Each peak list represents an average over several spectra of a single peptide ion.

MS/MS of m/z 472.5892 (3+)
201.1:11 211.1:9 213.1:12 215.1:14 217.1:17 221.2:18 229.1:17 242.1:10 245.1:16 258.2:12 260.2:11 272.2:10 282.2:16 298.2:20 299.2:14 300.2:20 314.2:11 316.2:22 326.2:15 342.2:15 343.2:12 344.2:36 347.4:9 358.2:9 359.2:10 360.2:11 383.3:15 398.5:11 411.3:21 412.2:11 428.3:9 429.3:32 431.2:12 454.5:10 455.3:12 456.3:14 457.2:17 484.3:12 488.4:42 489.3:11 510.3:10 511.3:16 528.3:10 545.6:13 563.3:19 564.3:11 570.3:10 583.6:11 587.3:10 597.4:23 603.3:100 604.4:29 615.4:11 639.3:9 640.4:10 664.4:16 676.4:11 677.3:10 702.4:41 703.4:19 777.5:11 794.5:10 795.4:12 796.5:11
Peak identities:
y2 +IK: 260.2
y4 +GN: 431.2
y5 +G: 488.4
y6 +D: 603.3
y7 +V: 702.4
b2 +ES: 217.1
b3 +V: 316.2
b4 +I: 429.3
b5 +W: 615.4
b3-H2O: 298.2
b4-H2O: 411.3
b5-H2O: 597.4
y5 isotope: 489.3
y6 isotope: 604.4
y7 isotope: 703.4
Peptide call: ESVIWVVDGGNIK (high)
Monoisotopic mass: 1414.7456 Da; Cleavages seen: 9 of 12; Protein: Uncharacterized protein YncE (yncE, P76116); Residues: 163-175; Taxon: Escherichia coli

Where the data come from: The specimen is from Escherichia coli. The method of fragmentation was HCD. Fragment tolerance: 0.5 m/z.